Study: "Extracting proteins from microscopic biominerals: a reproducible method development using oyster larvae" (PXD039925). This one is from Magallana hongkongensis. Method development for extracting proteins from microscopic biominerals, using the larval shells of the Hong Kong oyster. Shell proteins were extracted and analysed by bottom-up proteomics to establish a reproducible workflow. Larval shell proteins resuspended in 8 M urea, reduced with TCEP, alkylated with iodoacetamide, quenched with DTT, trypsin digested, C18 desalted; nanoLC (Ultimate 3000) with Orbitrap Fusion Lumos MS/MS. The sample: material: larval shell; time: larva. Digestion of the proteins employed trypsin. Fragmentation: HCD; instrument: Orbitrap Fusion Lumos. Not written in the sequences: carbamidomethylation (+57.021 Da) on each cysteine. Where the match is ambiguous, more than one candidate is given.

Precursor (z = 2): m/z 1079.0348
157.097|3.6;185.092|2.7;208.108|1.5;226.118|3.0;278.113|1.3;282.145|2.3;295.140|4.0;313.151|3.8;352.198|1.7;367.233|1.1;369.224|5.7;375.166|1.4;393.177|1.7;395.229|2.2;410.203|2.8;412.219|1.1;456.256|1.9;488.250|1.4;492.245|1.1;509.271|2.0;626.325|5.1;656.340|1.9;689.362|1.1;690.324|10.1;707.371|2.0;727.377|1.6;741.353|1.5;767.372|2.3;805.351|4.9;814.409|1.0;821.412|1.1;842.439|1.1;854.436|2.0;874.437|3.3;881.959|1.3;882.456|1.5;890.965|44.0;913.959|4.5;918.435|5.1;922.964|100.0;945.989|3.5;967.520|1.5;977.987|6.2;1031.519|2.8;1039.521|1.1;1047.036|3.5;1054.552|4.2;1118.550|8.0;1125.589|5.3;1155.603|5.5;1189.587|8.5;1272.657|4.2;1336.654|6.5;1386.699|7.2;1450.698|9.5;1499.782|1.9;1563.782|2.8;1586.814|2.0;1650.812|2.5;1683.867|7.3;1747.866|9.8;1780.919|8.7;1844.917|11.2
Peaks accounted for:
| m/z | ion |
|---|---|
| 369.22 | y(3) +PPR |
| 456.26 | y(4) +S |
| 690.32 | y(6) +SM[Oxidation] |
| 805.35 | y(7) +D |
| 918.44 | y(8) +L |
| 1031.52 | y(9) +L |
| 1118.55 | y(10) +S |
| 1189.59 | y(11) +A |
| 1336.65 | y(12) +F |
| 1450.70 | y(13) +N |
| 1563.78 | y(14) +L |
| 1650.81 | y(15) +S |
| 1747.87 | y(16) +P |
| 874.44 | y(16)^2 |
| 1844.92 | y(17) +P |
| 922.96 | y(17)^2 |
| 185.09 | b(2) +SP |
| 313.15 | b(3) +Q |
| 410.20 | b(4) +P |
| 707.37 | b(7) +PSL |
| 821.41 | b(8) +N |
| 1039.52 | b(10) +FA |
| 352.20 | y(3)-NH3 |
| 626.33 | y(6)-CH4SO |
| 741.35 | y(7)-CH4SO |
| 854.44 | y(8)-CH4SO |
| 967.52 | y(9)-CH4SO |
| 1054.55 | y(10)-CH4SO |
| 1125.59 | y(11)-CH4SO |
| 1272.66 | y(12)-CH4SO |
| 1386.70 | y(13)-CH4SO |
| 1499.78 | y(14)-CH4SO |
| 1586.81 | y(15)-CH4SO |
| 1683.87 | y(16)-CH4SO |
| 842.44 | y(16)-CH4SO^2 |
| 1780.92 | y(17)-CH4SO |
| 890.97 | y(17)-CH4SO^2 |
| 913.96 | y(17)-H2O^2 |
| 977.99 | y(18)-H2O^2 |
| 295.14 | b(3)-H2O |
| 393.18 | b(4)-NH3 |
| 689.36 | b(7)-H2O |
| 157.10 | a(2) |
| 1047.04 | parent-CH4SO^2 |
| 226.12 | internal PQ |
| 282.15 | internal PPS |
| 395.23 | internal PPSL |
| 412.22 | internal PSLN |
| 509.27 | internal PPSLN |
| 656.34 | internal PPSLNF |
Peptide call: SPQPPSLNFASLLDSM[Oxidation]SPPR
Estimated confidence: 99%
Molecular formula: C94H149N25O31S
Mass error: -1.0 ppm
Intensity explained: 93%
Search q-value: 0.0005
Protein match: Uncharacterized protein (A0A8W8MPE9)
Location: 120-139
Neutral mass: 2156.055 Da
Residues whose order the peaks leave open: S1-P2, S15-M16, P18-R20